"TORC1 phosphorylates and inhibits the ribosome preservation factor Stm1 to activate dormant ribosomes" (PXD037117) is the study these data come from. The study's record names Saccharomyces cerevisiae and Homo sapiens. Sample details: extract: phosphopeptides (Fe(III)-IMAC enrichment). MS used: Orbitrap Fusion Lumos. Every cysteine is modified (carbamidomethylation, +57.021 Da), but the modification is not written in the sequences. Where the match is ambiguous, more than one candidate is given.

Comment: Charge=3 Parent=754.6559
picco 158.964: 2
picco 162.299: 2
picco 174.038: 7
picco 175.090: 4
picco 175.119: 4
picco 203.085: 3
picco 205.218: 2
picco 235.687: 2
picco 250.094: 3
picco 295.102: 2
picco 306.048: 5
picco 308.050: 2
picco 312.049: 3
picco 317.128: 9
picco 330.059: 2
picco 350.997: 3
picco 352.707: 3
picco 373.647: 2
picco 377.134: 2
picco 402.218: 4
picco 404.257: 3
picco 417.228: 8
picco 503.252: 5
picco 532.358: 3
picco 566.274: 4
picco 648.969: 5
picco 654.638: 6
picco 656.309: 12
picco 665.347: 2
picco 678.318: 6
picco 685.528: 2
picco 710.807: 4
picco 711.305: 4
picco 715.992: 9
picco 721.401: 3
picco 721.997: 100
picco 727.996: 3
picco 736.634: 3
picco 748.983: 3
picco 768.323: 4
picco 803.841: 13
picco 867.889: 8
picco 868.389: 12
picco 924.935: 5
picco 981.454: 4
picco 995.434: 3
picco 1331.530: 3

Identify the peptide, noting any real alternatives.
MANLKADECGS(ph)GDEGDKTKR (almost certain)

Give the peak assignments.
175.119 = y1 +R; 532.358 = y4 +KTK; 352.707 = y6^2+ +GD; 417.228 = y7^2+ +E; 503.252 = y9^2+ +GD; 203.085 = b2 +MA; 317.128 = b3 +N; 566.274 = y11-98^2+; 710.807 = y13-98^2+; 768.323 = y14-98^2+; 803.841 = y15-98^2+; 867.889 = y16-98^2+; 981.454 = y18-98^2+; 1331.530 = b13-98; 995.434 = b19-98^2+; 175.090 = a2; 721.997 = parent-98^3+; 748.983 = parent-17^3+; 711.305 = y13-98^2+ 13C; 868.389 = y16-98^2+ 13C

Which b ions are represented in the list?
b2 and b3.

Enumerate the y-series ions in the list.
y1, y4, y6, y7 and y9.

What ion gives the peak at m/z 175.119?
The signal at m/z 175.119 corresponds to y1, namely the last residue (R), charge 1+.